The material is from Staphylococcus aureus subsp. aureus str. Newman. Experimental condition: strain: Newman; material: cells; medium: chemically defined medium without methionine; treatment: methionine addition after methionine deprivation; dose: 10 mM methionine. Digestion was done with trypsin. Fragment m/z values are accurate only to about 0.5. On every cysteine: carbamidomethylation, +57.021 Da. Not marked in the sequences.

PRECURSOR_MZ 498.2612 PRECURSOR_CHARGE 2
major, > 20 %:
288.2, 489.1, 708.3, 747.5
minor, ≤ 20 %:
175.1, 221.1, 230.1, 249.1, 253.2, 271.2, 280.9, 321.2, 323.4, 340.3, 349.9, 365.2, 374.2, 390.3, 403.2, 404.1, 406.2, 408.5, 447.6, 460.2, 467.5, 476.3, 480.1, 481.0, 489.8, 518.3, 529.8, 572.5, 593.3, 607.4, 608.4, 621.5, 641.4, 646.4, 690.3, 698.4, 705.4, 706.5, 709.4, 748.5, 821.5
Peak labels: y(1) at 175.1, a(2) at 221.1, b(2) at 249.1, y(2)-NH3 at 271.2, y(2) at 288.2, y(6)-H2O++ at 365.2, y(6)++ at 374.2, y(3) at 403.2, b(4)-H2O at 460.2, p-H2O++ at 489.1, y(4) at 518.3, b(5) at 593.3, y(5) at 646.4, b(6)-H2O at 690.3, b(6) at 708.3, b(6) isotope at 709.4, y(6) at 747.5, y(6) isotope at 748.5
ID: TFTKDDIR - 0.99
Modifications: none
Calculated monoisotopic mass: 994.5084 Da
Precursor mass error: -0.5 ppm
Share of listed intensity explained: 77%
Observed mass: 994.508 Da